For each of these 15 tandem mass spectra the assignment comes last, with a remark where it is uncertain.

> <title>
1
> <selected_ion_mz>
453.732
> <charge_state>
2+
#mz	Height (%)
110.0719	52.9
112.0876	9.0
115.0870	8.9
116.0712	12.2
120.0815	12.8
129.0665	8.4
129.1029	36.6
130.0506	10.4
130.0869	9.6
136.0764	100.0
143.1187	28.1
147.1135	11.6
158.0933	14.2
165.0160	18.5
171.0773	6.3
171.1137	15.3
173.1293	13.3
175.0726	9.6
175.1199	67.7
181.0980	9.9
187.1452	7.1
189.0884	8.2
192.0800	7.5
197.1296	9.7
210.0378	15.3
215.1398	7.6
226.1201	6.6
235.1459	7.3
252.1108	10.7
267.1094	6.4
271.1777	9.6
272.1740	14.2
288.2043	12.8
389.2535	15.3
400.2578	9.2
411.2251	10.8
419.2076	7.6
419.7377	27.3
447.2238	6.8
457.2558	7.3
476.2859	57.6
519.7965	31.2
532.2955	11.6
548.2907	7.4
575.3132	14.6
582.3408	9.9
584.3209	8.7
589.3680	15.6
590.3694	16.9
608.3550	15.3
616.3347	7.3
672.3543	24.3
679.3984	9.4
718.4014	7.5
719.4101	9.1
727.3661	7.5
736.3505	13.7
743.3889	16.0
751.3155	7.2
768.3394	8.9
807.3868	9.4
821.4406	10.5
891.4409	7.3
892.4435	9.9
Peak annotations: y1 = 175.12, y2 = 272.17, y3 = 419.21, y4 = 532.30, y6 = 736.35, y7 = 807.39, b2 = 171.11, y1-NH3 = 158.09, y6-CH4SO = 672.35, y7-CH4SO = 743.39, a2 = 143.12, Imm-R-NH3 = 112.09
Candidate sequences:
1. VAGM[Oxidation]LM[Oxidation]PR: confident, 99%
Formula: C37H67N11O11S2; Monoisotopic mass: 905.4463 Da; Share of listed intensity explained: 23%; From protein: Plectin (PLEC, Q15149); Residues the ladder does not order: G3-M4

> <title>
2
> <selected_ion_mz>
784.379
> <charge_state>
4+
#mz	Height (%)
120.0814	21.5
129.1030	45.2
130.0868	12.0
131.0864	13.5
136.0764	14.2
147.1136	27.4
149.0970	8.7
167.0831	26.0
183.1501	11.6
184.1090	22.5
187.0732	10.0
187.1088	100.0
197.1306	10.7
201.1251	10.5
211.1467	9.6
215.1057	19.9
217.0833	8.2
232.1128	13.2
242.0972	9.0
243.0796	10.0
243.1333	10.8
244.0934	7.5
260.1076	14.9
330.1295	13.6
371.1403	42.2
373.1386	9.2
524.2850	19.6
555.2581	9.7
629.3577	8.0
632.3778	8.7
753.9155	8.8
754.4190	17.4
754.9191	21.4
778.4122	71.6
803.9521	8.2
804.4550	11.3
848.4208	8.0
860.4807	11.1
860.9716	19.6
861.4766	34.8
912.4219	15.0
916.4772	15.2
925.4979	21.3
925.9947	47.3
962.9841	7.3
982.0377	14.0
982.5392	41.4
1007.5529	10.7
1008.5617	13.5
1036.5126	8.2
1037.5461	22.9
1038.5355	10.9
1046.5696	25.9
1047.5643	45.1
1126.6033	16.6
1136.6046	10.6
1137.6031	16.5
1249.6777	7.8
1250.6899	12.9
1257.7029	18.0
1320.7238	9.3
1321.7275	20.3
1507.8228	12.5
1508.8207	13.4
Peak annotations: y1 = 147.11, y4 = 555.26, y7 = 912.42, b2 = 215.11, b3 = 330.13, b19²⁺ = 1038.54, y1-H2O = 129.10, y1-NH3 = 130.09, y7-CH4SO = 848.42, a2 = 187.11, Imm-F = 120.08, Imm-Y = 136.08
Candidate sequences:
1. DVDAAYMNKVELEAKVDALM[Oxidation]DEINFM[Oxidation]K: tentative, 50%
2. DVDAAYM[Oxidation]NKVELEAKVDALMDEINFM[Oxidation]K: doubtful, 10%
3. something unlisted: tentative, 40%
Localization is not certain.

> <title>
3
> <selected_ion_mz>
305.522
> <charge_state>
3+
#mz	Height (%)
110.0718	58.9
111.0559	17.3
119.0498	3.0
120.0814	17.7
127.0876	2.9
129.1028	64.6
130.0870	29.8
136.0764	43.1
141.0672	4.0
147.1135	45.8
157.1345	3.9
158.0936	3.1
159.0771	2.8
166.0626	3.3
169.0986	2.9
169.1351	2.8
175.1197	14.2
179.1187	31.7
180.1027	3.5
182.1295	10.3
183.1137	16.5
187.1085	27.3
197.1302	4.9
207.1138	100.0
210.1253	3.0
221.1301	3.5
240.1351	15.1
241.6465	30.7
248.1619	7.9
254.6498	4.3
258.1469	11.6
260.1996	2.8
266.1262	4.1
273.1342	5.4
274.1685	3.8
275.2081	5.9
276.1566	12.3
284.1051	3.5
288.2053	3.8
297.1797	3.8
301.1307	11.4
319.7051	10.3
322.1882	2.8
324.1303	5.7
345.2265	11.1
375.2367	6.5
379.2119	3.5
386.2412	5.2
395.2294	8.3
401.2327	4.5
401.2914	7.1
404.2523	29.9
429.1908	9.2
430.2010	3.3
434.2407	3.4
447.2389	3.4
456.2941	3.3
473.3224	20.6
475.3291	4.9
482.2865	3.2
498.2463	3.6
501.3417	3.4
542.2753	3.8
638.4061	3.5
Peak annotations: y1 = 147.11, y2 = 260.20, y4 = 501.34, y5 = 638.41, y5²⁺ = 319.71, y6²⁺ = 401.23, b4 = 542.28, y1-H2O = 129.10, y1-NH3 = 130.09, HQL internal = 379.21, YHQ internal = 429.19, Imm-H = 110.07, Imm-Y = 136.08
Candidate sequences:
1. LYHQLIK: confident, 99%
Formula: C44H71N11O10; Monoisotopic mass: 913.5385 Da; Share of listed intensity explained: 35%; From protein: Nesprin-2 (SYNE2, Q8WXH0); Residues the ladder does not order: none

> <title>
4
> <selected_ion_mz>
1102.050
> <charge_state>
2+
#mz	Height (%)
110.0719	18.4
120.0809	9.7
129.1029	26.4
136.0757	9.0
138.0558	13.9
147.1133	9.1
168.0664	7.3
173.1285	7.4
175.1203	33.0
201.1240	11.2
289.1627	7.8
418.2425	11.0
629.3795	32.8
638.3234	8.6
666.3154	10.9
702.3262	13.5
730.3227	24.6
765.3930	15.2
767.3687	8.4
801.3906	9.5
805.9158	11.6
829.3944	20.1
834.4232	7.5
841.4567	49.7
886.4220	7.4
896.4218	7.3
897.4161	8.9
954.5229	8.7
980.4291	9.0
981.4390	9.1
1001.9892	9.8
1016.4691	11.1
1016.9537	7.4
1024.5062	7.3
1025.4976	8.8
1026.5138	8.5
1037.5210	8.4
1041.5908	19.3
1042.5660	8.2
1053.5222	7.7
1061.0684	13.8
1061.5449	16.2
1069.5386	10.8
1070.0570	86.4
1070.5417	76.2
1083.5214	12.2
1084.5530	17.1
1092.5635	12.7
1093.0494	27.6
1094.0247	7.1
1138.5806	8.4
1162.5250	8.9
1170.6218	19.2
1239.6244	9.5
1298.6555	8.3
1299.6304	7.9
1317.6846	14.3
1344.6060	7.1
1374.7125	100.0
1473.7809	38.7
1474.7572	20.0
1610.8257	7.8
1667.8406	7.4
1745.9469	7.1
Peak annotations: y1 = 175.12, y2 = 289.16, y5 = 629.38, y7 = 841.46, y8 = 954.52, y10 = 1170.62, y11 = 1317.68, y12 = 1374.71, y13 = 1473.78, y14 = 1610.83, y14²⁺ = 805.92, y15 = 1667.84, y15²⁺ = 834.42, y18²⁺ = 1001.99, b2 = 201.12, b7 = 730.32, b8 = 829.39, b9 = 886.42, b11 = 1162.53, b8-CH4SO = 765.39, b13-H2O = 1344.61, a2 = 173.13, a7 = 702.33, a8 = 801.39, precursor-CH4SO²⁺ = 1070.06, precursor-H2O²⁺ = 1093.05, Imm-H = 110.07, Imm-F = 120.08
Candidate sequences:
1. SLTM[Oxidation]SGHVGFESLPDQLVNR: confident, 99%
Formula: C94H151N27O32S; Monoisotopic mass: 2202.0739 Da; Share of listed intensity explained: 58%; From protein: Septin-10 (SEPTIN10, Q9P0V9); Residues the ladder does not order: S1-L2, T3-S5, P14-D15, Q16-V18

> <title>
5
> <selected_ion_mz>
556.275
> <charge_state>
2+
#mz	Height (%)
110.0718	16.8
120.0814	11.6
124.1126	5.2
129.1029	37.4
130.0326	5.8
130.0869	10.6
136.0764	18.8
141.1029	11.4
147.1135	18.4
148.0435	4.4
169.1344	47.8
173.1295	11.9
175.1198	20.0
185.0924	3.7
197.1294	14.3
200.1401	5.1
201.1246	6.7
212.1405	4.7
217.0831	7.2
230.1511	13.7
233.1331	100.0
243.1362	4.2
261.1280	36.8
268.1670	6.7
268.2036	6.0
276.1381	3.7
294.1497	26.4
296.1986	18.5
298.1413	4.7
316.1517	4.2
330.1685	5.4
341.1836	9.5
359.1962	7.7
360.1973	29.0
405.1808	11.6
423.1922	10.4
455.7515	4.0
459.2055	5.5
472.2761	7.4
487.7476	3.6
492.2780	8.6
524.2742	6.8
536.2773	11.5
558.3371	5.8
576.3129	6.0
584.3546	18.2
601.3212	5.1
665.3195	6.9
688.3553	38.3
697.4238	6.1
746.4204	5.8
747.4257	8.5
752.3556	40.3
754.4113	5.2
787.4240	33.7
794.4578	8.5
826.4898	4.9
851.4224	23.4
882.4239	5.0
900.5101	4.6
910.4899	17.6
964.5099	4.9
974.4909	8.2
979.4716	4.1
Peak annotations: y1 = 147.11, y2 = 294.15, y3 = 423.19, y4 = 536.28, y5 = 665.32, y6 = 752.36, y7 = 851.42, y8 = 964.51, b2 = 261.13, b3 = 360.20, y1-H2O = 129.10, y1-NH3 = 130.09, y2-CH4SO = 230.15, y2-H2O = 276.14, y3-CH4SO = 359.20, y3-H2O = 405.18, y4-CH4SO = 472.28, y5-CH4SO = 601.32, y6-CH4SO = 688.36, y7-CH4SO = 787.42, y8-CH4SO = 900.51, b2-CH4SO = 197.13, b3-CH4SO = 296.20, a2 = 233.13, precursor-CH4SO²⁺ = 524.27, VSE-H2O internal = 298.14, VSE internal = 316.15, SEI internal = 330.17
Candidate sequences:
1. M[Oxidation]LVSEIEM[Oxidation]K: confident, 99%
Formula: C46H82N10O17S2; Monoisotopic mass: 1110.5301 Da; Share of listed intensity explained: 62%; From protein: Dystonin (DST, Q03001); Residues the ladder does not order: none

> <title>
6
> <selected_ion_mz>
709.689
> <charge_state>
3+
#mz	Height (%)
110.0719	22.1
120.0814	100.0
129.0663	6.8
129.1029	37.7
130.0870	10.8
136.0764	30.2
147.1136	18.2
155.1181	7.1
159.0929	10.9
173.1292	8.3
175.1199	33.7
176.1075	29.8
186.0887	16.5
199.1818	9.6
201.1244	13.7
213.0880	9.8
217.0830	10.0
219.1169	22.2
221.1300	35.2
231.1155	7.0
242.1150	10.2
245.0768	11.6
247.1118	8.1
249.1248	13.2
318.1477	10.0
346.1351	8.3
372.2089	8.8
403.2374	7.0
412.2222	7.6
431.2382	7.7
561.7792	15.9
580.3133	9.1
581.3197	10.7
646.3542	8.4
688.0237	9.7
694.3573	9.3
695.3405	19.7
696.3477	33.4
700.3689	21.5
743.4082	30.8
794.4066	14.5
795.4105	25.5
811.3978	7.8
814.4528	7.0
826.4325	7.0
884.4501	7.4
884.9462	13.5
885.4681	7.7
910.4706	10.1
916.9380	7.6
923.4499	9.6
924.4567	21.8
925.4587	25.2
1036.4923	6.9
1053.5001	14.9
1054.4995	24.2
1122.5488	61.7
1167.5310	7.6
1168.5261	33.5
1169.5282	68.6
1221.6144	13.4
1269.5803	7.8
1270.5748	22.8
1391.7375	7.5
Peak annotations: y1 = 175.12, y6 = 811.40, y7 = 910.47, y9 = 1122.55, y9²⁺ = 561.78, y10 = 1221.61, y12 = 1391.74, y14²⁺ = 826.43, b2 = 247.11, b4-CH4SO = 412.22, b16-H2O²⁺ = 924.46, a2 = 219.12, PYG internal = 318.15, Imm-Y = 136.08
Candidate sequences:
1. M[Oxidation]VQTPYGIVPDVYEKESR: fairly confident, 90%
Formula: C94H147N23O31S; Monoisotopic mass: 2126.0354 Da; Share of listed intensity explained: 23%; From protein: Dual specificity protein phosphatase 14 (DUSP14, O95147); Residues the ladder does not order: M1-V2, Q3-T4, P5-Y6, G7-I8, P10-D11, Y13-S17

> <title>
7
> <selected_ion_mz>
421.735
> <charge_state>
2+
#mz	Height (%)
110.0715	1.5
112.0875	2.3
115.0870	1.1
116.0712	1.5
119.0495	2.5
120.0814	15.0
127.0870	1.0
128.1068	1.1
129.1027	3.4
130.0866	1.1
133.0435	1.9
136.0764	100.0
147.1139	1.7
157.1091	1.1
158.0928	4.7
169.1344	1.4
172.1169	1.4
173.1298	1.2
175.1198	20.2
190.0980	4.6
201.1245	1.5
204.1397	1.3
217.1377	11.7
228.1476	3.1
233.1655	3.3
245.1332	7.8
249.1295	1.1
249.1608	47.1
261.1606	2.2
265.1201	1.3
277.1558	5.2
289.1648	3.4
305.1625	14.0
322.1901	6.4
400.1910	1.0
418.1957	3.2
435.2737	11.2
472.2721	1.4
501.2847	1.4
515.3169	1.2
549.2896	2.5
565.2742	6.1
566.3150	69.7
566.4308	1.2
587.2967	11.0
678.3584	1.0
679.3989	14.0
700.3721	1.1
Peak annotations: no ion series assigned
Candidate sequences: not identified

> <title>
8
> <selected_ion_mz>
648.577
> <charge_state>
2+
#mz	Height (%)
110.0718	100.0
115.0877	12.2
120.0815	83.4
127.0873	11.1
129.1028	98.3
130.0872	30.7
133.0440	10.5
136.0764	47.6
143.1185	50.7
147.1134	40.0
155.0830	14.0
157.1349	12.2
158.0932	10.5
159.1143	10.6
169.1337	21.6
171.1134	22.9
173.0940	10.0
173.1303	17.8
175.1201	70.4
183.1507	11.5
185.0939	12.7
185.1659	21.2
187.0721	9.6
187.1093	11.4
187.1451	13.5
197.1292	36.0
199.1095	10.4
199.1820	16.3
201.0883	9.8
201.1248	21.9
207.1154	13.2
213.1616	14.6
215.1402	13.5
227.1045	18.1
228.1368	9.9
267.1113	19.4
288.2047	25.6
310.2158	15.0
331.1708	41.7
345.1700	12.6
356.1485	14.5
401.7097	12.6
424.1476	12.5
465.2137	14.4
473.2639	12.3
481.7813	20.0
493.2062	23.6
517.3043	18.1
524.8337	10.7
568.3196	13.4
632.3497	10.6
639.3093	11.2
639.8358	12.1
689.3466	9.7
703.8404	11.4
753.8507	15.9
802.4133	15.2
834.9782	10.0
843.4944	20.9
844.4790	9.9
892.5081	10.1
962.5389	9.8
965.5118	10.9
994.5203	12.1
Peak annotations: no ion series assigned
Candidate sequences: no confident match

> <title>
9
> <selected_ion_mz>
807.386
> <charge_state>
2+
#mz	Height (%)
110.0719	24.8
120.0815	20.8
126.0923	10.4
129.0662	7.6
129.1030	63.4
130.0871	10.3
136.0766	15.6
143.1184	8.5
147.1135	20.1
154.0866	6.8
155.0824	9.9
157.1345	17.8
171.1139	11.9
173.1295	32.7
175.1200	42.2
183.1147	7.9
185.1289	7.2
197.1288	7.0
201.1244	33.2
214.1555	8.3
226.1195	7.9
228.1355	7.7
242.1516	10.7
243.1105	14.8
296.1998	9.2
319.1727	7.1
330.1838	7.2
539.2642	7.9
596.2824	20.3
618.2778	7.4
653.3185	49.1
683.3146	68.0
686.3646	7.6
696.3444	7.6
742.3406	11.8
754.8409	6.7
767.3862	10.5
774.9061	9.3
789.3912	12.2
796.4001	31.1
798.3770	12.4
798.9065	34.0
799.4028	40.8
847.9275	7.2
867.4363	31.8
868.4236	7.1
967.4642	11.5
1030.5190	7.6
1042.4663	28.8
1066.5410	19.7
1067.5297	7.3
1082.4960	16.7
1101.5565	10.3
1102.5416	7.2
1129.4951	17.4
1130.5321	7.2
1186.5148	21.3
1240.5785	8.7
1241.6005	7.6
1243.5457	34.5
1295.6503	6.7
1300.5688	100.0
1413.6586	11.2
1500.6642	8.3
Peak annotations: no ion series assigned
Candidate sequences: unassigned

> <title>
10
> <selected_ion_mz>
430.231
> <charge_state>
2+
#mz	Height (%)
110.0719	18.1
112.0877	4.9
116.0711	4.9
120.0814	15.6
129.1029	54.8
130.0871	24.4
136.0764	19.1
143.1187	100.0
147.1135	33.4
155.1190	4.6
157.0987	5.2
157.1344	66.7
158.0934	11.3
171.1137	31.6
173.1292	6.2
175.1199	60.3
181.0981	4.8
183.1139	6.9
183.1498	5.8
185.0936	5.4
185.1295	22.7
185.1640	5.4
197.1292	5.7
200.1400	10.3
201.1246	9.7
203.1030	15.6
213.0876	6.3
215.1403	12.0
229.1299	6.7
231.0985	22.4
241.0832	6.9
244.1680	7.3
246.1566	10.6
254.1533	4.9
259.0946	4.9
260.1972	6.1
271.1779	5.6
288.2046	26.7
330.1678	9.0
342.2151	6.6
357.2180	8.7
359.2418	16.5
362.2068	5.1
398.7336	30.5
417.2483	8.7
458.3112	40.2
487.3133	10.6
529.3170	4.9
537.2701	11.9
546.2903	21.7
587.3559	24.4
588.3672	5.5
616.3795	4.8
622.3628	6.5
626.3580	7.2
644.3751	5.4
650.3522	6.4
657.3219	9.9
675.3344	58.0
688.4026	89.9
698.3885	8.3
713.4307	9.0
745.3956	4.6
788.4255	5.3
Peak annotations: y1 = 175.12, y2 = 288.20, y3 = 417.25, y4 = 546.29, y5 = 675.33, y6 = 788.43, b2 = 185.13, y1-NH3 = 158.09, y2-NH3 = 271.18, y5-H2O = 657.32, a2 = 157.13, Imm-R-NH3 = 112.09
Candidate sequences:
1. ALEEEIR: fairly confident, 95%
Formula: C36H62N10O14; Monoisotopic mass: 858.4447 Da; Share of listed intensity explained: 28%; Residues the ladder does not order: none

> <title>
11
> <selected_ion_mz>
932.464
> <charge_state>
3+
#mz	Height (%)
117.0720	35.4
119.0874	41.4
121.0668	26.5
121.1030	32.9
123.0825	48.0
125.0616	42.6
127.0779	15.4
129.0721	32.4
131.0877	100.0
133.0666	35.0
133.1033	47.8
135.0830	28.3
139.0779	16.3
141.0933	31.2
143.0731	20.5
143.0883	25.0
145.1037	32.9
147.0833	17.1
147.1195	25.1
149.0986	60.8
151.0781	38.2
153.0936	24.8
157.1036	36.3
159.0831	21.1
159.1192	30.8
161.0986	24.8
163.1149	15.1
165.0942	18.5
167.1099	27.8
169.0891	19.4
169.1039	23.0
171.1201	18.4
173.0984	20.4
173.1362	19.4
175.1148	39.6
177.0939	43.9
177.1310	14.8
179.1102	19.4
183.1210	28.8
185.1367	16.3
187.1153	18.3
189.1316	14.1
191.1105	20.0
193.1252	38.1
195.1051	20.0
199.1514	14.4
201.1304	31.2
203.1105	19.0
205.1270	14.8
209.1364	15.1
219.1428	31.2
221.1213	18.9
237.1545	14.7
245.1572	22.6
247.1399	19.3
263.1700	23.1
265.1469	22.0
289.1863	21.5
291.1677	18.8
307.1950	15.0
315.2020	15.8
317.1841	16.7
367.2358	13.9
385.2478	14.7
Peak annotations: no ion series assigned
Candidate sequences: no confident match

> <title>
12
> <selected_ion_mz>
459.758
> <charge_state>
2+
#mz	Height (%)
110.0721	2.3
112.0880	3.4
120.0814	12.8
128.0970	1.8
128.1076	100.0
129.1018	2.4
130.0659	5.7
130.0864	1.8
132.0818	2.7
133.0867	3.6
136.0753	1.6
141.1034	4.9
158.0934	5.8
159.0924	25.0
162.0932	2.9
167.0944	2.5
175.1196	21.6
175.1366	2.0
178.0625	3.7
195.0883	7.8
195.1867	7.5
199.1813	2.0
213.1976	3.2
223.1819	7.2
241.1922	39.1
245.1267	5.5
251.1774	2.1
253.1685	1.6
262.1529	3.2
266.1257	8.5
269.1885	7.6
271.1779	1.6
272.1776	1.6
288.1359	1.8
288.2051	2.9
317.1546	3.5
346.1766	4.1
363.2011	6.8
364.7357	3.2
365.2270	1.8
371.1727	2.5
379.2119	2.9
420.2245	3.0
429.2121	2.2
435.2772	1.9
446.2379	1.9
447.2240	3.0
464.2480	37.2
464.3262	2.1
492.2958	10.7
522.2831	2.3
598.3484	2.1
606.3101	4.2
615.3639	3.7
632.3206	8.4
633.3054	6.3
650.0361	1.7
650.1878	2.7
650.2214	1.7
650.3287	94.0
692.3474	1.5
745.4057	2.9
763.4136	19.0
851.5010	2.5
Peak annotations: no ion series assigned
Candidate sequences: no confident match

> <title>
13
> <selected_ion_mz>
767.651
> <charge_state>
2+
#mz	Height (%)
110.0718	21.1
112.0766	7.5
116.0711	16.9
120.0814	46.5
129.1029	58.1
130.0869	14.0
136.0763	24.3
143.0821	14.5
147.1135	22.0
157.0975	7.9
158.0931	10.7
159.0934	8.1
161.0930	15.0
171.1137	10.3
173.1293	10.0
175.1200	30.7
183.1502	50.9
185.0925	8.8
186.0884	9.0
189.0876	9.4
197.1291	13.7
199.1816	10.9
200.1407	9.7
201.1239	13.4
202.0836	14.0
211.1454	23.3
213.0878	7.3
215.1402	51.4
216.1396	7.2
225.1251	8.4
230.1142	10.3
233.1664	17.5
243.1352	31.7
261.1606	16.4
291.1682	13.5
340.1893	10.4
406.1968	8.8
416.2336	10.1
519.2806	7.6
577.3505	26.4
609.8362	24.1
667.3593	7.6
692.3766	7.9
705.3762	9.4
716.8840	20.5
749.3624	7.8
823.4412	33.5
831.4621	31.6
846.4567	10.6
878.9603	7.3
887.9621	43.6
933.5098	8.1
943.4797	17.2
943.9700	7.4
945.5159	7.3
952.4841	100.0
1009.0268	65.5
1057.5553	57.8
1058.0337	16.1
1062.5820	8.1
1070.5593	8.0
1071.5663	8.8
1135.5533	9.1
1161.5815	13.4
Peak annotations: no ion series assigned
Candidate sequences: none found

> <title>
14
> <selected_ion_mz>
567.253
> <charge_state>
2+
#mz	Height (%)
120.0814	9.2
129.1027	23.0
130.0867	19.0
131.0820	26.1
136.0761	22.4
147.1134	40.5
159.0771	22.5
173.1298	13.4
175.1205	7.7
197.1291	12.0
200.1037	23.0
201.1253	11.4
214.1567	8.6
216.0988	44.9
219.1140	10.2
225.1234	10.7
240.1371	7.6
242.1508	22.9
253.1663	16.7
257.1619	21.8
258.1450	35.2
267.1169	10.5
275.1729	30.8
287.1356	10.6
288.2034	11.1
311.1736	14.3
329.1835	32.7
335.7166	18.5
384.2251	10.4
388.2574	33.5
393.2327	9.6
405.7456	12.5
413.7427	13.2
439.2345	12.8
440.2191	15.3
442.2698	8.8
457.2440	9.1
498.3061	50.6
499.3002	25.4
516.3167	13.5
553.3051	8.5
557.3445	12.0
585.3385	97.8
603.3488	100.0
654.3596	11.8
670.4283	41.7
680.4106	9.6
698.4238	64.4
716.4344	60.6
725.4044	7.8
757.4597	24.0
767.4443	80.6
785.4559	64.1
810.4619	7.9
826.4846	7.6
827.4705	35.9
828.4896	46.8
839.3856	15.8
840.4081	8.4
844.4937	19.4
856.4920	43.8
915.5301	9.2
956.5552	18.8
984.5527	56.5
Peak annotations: no ion series assigned
Candidate sequences: unknown

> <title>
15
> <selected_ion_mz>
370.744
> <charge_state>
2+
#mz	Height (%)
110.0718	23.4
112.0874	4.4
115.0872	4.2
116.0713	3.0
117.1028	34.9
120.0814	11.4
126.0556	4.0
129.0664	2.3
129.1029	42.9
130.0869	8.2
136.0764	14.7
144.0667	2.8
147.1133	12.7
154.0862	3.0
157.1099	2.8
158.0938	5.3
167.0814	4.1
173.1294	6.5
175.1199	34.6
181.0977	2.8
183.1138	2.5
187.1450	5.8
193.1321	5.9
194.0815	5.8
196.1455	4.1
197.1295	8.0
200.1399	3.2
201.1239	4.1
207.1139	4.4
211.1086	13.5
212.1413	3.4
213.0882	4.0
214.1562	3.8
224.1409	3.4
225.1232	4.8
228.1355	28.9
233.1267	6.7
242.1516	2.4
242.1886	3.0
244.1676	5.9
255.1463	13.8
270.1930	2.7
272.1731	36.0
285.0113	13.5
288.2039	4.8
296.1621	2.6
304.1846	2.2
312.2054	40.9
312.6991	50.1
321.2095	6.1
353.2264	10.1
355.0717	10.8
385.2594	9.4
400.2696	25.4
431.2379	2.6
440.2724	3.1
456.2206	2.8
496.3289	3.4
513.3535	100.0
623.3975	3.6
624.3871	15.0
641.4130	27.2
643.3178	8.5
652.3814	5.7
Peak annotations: no ion series assigned
Candidate sequences: no confident match

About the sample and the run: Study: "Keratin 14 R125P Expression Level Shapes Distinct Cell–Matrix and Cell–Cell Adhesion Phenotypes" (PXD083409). Taxon: Homo sapiens. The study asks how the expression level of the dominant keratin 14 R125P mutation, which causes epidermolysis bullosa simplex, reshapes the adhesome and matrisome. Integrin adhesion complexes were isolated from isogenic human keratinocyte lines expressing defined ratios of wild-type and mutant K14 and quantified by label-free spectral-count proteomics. Sample conditions: material: integrin adhesion complexes from keratinocytes; time: 72 h culture; extract: DTBP-crosslinked integrin adhesion complex isolation, in-gel trypsin digestion. Peptides were generated by digestion with trypsin. The data come from Q Exactive HF.